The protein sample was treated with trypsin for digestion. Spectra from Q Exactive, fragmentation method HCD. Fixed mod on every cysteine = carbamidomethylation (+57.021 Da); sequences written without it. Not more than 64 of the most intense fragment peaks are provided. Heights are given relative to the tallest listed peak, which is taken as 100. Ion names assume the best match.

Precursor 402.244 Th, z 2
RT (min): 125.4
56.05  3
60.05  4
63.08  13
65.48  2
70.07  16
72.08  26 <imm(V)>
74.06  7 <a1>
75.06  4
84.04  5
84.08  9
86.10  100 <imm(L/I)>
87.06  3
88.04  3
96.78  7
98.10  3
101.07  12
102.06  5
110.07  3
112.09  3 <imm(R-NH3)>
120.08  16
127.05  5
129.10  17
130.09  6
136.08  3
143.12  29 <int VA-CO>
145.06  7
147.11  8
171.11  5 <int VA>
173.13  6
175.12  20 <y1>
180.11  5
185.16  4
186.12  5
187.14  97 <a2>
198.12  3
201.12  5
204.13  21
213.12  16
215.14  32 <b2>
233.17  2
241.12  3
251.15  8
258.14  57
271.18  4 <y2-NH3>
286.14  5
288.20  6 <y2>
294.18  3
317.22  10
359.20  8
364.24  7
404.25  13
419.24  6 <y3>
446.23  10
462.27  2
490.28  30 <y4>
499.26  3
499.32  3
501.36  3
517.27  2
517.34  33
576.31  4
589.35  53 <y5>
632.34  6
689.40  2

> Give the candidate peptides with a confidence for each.
* TLVAMLR (confidence 99%)
Probably co-isolated: IHLPDLASPSR (3+), giving b2 251.15, y3 359.20, b3 364.24, y4 446.23, y5 517.27, b5 576.31, b6 689.40